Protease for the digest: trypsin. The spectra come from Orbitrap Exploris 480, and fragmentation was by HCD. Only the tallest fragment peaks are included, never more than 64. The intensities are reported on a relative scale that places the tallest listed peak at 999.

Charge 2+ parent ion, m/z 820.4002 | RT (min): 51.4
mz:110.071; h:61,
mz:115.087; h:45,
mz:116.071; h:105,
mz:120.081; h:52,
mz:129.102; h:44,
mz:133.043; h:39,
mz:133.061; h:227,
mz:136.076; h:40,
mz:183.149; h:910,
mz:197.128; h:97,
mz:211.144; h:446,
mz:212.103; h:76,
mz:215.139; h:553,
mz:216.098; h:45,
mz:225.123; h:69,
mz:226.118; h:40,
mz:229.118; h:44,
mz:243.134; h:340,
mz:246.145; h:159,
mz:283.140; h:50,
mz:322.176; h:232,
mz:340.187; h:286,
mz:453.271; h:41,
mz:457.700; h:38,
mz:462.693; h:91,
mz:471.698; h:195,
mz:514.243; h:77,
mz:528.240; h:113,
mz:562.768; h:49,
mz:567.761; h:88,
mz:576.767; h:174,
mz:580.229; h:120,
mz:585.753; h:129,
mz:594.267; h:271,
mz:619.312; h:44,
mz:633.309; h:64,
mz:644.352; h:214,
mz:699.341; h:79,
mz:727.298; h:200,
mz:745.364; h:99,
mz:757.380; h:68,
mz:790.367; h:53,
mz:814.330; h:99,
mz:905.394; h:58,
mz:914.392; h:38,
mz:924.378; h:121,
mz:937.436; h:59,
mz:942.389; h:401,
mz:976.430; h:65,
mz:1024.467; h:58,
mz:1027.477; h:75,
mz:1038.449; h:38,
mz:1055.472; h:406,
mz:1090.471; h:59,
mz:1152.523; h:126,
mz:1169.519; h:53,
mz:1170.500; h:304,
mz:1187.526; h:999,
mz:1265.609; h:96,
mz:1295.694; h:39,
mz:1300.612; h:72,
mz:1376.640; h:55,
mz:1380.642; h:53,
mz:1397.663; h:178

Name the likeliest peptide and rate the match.
ELPLPNAC(+57.02)HFSQIN
Probability correct: 99%

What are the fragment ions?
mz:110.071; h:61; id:immonium H,
mz:115.087; h:45; id:none,
mz:116.071; h:105; id:none,
mz:120.081; h:52; id:immonium F,
mz:129.102; h:44; id:none,
mz:133.043; h:39; id:immonium C(cam),
mz:133.061; h:227; id:y1,
mz:136.076; h:40; id:none,
mz:183.149; h:910; id:internal-LP-CO,
mz:197.128; h:97; id:none,
mz:211.144; h:446; id:internal-LP,
mz:212.103; h:76; id:internal-PN,
mz:215.139; h:553; id:a2,
mz:216.098; h:45; id:internal-SQ,
mz:225.123; h:69; id:b2-H2O,
mz:226.118; h:40; id:none,
mz:229.118; h:44; id:y2-NH3,
mz:243.134; h:340; id:b2,
mz:246.145; h:159; id:y2,
mz:283.140; h:50; id:internal-PNA,
mz:322.176; h:232; id:b3-H2O,
mz:340.187; h:286; id:b3,
mz:453.271; h:41; id:b4,
mz:457.700; h:38; id:none,
mz:462.693; h:91; id:none,
mz:471.698; h:195; id:none,
mz:514.243; h:77; id:none,
mz:528.240; h:113; id:none,
mz:562.768; h:49; id:none,
mz:567.761; h:88; id:none,
mz:576.767; h:174; id:none,
mz:580.229; h:120; id:internal-PNAC(+57.02)H,
mz:585.753; h:129; id:y10-NH3++,
mz:594.267; h:271; id:y10++,
mz:619.312; h:44; id:none,
mz:633.309; h:64; id:none,
mz:644.352; h:214; id:none,
mz:699.341; h:79; id:y12++,
mz:727.298; h:200; id:internal-PNAC(+57.02)HF,
mz:745.364; h:99; id:y6,
mz:757.380; h:68; id:none,
mz:790.367; h:53; id:none,
mz:814.330; h:99; id:none,
mz:905.394; h:58; id:y7,
mz:914.392; h:38; id:none,
mz:924.378; h:121; id:none,
mz:937.436; h:59; id:none,
mz:942.389; h:401; id:none,
mz:976.430; h:65; id:y8,
mz:1024.467; h:58; id:none,
mz:1027.477; h:75; id:none,
mz:1038.449; h:38; id:none,
mz:1055.472; h:406; id:none,
mz:1090.471; h:59; id:y9,
mz:1152.523; h:126; id:none,
mz:1169.519; h:53; id:y10-H2O,
mz:1170.500; h:304; id:y10-NH3,
mz:1187.526; h:999; id:y10,
mz:1265.609; h:96; id:none,
mz:1295.694; h:39; id:none,
mz:1300.612; h:72; id:y11,
mz:1376.640; h:55; id:b12-H2O,
mz:1380.642; h:53; id:y12-NH3,
mz:1397.663; h:178; id:y12